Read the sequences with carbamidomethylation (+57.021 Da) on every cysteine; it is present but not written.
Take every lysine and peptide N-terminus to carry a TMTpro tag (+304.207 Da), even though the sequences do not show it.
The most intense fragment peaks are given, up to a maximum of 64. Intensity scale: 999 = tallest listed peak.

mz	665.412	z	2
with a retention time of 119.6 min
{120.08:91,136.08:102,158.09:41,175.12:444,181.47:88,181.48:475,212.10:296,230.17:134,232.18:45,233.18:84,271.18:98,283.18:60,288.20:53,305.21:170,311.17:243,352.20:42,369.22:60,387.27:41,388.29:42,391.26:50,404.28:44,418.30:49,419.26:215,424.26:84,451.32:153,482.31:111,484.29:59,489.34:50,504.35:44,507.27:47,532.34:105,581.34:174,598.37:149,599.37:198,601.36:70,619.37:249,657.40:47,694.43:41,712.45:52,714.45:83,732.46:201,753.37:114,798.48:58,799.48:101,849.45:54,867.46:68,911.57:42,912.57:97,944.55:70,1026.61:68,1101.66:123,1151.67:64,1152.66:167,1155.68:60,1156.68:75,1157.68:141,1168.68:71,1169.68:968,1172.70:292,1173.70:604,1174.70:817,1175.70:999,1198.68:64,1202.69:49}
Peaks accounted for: y(1) at 175.12; y(2) at 288.20; y(3) at 387.27; y(5) at 598.37; y(7) at 798.48; y(8) at 911.57; b(1) at 419.26; b(2) at 532.34; b(3) at 619.37; b(4) at 732.46; y(1)-NH3 at 158.09; y(2)-NH3 at 271.18; y(4)-NH3 at 484.29; y(5)-NH3 at 581.34; y(6)-NH3 at 694.43; b(3)-H2O at 601.36; b(4)-H2O at 714.45; a(1) at 391.26; a(2) at 504.35; int. PNV at 311.17; int. IPNV at 424.26; intact tag at 305.21
Leading candidate: NISIPNVLR, 0.99
Modifications: only the fixed ones; Elemental formula: C53[13C]7H105N15[15N]2O16; Calculated mass: 1328.8101 Da; Explained intensity: 27%; Bonds covered: 7 of 8; Organism: Mus musculus; Measured neutral mass: 1328.809 Da

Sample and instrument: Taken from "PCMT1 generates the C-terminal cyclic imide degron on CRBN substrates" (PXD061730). The study covers Homo sapiens and Mus musculus. The study tests whether the enzyme PCMT1 forms the C-terminal cyclic imide degron recognised by cereblon (CRBN), and how PCMT1 and CRBN regulate substrates such as GLUL and PPA1. The deposited runs are high-pH fractions of one TMT-multiplexed proteome of hippocampus from wild-type and Crbn knockout mice, with 4 mice per genotype. Sample conditions: run type: fraction series; material: hippocampus; tmt channels: wild type and Crbn knockout mice (4 each); fraction: 4. Protease used: trypsin. Instrument: Orbitrap Eclipse (fragmentation by HCD).